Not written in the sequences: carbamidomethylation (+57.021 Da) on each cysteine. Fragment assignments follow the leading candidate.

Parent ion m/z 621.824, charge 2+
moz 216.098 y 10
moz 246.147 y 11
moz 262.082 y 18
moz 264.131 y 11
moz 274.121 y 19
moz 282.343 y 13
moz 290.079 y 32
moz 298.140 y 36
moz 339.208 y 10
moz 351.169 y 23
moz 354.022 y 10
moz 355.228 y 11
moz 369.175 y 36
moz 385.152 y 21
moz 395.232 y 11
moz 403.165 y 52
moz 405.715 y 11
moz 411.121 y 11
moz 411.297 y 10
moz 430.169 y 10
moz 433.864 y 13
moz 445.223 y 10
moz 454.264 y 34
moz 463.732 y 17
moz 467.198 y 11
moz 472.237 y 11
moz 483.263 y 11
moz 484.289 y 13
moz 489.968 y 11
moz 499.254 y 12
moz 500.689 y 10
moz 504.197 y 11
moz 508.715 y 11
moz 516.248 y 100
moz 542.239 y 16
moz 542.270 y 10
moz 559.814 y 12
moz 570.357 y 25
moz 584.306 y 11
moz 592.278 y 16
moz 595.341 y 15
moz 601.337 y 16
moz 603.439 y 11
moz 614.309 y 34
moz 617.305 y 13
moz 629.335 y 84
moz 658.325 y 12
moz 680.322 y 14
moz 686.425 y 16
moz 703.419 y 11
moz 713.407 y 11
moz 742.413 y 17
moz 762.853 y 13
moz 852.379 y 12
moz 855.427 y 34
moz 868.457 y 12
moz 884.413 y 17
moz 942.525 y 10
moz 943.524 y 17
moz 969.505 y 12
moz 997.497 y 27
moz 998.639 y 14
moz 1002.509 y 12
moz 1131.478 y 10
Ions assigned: 246.15 y2, 274.12 b2, 298.14 int. PEA, 369.18 int. PEAA, 385.15 b3-H2O, 403.17 b3, 499.25 y5-H2O, 516.25 b4, 601.34 a5, 614.31 y6, 629.34 b5, 855.43 b7, 969.51 a9, 997.50 b9
Plausible peptides:
1. ICELLPEAAIN, 99%
Mods: only the fixed ones | Monoisotopic mass: 1241.6326 Da | Cleavages seen: 6 of 10 | From protein: Importin subunit beta-1 (KPNB1, Q14974) | Location: 435-445 | Taxon: Homo sapiens | Stretches of unproven order: I1-C2, P6-E7, I10-N11

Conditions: The sample derives from Homo sapiens. Sample details: strain: FreeStyle 293-F; material: cells; treatment: vehicle (DMSO); time: 10 min. Digestion: trypsin.